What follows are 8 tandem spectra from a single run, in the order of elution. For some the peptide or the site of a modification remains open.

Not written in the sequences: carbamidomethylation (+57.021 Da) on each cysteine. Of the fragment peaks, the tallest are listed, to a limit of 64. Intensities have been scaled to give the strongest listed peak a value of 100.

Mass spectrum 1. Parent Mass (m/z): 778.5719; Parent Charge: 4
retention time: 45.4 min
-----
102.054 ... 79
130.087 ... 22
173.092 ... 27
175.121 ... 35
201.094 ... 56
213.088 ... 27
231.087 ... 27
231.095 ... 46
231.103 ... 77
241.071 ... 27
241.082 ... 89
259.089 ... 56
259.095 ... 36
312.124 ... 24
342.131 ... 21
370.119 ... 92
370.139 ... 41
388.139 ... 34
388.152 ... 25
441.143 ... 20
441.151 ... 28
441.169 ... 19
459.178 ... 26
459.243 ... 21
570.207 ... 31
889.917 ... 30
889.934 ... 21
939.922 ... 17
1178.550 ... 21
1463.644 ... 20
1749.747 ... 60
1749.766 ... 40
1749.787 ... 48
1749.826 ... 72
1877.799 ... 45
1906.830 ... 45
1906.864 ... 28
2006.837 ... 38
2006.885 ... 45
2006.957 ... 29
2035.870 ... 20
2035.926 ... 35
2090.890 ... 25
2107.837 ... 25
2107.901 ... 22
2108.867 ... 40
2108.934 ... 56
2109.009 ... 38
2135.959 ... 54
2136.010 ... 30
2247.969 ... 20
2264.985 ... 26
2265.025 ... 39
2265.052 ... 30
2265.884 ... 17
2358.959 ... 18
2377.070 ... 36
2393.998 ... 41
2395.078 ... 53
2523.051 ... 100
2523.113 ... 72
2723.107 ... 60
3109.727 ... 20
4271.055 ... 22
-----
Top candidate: not identified

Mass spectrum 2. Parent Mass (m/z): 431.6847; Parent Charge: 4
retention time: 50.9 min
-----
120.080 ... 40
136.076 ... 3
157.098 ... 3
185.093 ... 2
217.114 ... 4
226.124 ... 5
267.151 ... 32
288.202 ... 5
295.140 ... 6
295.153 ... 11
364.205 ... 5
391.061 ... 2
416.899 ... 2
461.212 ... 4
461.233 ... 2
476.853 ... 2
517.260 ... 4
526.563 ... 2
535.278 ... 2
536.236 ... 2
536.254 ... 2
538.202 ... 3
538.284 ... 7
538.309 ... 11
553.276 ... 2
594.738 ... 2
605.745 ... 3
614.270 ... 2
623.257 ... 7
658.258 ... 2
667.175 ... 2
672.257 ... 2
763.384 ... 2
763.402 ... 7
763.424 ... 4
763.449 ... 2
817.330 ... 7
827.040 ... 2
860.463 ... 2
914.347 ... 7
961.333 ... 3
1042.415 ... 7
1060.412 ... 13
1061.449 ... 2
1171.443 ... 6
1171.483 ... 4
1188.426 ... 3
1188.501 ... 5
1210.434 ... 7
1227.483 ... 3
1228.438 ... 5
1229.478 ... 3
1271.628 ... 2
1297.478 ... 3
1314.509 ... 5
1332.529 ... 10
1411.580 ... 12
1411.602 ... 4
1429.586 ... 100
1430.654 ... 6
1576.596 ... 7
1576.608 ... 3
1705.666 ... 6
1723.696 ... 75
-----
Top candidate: unknown

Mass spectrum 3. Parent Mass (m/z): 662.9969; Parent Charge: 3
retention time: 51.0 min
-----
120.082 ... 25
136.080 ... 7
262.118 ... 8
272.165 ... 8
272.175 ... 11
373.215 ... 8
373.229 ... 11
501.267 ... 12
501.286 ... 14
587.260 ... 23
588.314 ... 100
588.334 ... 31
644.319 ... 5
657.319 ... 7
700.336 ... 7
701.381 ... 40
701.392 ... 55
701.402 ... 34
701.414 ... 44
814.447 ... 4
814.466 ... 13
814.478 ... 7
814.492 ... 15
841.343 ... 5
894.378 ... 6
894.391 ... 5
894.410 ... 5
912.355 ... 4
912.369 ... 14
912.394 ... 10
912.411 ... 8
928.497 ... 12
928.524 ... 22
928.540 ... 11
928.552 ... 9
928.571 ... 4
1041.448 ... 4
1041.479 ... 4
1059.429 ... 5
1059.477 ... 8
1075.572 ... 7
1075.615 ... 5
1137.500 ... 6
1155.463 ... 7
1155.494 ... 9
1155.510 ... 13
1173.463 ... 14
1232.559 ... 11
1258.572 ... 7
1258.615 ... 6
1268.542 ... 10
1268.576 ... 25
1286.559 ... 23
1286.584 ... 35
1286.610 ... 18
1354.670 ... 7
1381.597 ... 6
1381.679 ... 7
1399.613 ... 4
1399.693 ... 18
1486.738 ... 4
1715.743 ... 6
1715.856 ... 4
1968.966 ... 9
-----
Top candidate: unassigned

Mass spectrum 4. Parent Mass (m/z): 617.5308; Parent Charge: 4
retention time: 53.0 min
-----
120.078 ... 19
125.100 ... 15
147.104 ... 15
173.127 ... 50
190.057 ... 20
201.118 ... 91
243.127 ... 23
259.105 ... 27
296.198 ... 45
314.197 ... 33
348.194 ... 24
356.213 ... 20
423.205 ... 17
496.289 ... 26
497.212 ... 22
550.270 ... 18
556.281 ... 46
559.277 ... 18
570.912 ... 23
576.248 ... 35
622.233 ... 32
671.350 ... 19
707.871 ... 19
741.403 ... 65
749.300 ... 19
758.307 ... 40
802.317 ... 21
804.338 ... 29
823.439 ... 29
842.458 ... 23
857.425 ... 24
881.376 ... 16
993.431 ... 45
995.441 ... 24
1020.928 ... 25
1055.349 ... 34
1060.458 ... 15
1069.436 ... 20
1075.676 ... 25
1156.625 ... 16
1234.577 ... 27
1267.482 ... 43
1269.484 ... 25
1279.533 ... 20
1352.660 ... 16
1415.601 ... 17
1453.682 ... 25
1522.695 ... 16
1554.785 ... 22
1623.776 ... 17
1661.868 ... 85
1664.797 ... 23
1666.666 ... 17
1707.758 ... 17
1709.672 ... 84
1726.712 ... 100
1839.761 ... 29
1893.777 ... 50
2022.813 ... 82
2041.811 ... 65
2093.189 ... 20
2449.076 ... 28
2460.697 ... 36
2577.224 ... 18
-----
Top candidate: no reliable match

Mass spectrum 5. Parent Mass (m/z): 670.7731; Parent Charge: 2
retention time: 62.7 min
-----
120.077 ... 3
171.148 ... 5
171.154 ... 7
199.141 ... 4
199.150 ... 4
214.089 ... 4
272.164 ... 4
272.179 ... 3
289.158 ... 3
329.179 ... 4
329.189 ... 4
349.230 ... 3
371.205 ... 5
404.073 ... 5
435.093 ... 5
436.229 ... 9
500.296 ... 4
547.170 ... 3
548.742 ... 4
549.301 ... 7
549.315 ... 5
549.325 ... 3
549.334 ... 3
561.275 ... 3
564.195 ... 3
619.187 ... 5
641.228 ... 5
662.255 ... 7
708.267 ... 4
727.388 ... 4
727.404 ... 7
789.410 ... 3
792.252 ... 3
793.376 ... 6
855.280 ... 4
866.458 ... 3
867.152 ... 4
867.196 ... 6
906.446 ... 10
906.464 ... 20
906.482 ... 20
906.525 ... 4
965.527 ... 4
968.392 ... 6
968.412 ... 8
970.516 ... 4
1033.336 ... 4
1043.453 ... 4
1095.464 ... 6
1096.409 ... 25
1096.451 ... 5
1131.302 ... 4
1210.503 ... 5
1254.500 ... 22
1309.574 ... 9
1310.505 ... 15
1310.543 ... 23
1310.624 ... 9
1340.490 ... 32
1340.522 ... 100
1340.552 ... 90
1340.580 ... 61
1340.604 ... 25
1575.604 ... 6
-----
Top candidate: no peptide assigned

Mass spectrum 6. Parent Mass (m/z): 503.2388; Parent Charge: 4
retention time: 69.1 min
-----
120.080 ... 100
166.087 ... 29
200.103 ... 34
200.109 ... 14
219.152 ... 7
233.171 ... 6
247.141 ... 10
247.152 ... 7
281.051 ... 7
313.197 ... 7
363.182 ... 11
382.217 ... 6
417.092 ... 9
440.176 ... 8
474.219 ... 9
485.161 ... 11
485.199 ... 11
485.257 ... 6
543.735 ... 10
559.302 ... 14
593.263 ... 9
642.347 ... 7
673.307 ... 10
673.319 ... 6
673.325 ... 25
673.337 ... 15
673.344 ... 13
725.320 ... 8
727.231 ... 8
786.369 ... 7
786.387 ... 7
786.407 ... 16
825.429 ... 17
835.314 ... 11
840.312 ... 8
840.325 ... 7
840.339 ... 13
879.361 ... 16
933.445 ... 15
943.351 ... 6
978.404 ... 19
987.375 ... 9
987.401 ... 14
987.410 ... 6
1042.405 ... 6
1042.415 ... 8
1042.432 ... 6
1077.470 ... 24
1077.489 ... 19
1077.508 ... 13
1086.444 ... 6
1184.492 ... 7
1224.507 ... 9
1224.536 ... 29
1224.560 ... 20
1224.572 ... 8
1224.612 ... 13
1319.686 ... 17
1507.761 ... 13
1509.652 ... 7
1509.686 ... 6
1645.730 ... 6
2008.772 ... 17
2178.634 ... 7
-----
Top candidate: no peptide assigned

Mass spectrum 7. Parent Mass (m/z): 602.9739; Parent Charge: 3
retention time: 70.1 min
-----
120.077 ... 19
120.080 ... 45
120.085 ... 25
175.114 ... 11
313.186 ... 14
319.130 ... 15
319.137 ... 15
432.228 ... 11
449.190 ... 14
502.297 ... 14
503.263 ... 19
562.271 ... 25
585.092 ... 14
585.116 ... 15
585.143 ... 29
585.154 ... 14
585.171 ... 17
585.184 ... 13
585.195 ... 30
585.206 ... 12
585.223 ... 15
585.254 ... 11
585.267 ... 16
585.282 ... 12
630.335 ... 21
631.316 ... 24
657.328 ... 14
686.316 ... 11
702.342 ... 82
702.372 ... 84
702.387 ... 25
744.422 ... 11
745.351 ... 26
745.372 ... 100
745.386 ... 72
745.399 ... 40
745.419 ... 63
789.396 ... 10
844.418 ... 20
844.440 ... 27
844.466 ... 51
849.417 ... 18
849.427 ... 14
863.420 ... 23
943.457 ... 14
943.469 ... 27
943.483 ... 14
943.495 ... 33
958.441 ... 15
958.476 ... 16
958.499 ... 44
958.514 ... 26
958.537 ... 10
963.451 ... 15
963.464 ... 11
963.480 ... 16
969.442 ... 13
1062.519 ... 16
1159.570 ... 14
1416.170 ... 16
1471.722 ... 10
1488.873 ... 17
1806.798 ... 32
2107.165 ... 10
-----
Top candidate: no confident match

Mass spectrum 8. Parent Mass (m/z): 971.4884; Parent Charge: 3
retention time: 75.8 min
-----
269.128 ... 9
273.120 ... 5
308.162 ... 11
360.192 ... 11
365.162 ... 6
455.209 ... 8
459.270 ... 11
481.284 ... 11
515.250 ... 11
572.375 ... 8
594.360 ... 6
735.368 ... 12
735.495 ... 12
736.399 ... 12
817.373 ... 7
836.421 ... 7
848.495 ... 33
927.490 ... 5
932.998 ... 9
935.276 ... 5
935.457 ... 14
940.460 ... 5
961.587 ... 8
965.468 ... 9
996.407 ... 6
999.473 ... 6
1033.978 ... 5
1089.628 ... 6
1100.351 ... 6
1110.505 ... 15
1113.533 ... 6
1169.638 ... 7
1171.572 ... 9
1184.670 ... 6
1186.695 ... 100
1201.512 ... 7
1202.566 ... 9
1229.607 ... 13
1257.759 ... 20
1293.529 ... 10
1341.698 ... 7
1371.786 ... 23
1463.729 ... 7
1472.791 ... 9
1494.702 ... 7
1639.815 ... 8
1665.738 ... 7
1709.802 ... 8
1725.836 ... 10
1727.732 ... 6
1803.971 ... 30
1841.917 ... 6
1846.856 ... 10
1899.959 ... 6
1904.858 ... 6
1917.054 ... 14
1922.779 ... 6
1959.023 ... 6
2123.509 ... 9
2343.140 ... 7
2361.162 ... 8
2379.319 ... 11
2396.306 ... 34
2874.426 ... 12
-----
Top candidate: unidentified

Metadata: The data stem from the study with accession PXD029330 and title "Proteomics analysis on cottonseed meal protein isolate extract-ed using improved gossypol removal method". Organism(s): Gossypium hirsutum. Alkaline protein extraction and acid precipitation, then 0.34 M phosphoric acid in 95% ethanol gossypol removal. Filter-based trypsin digestion. Nano-LC C18, 75 min gradient, TripleTOF 6600 data-dependent acquisition, top 30 precursors. Recorded for this sample: material: cottonseed meal protein isolate; treatment: gossypol removal (phosphoric acid in ethanol). Enzyme: trypsin. Data acquired on TripleTOF 6600.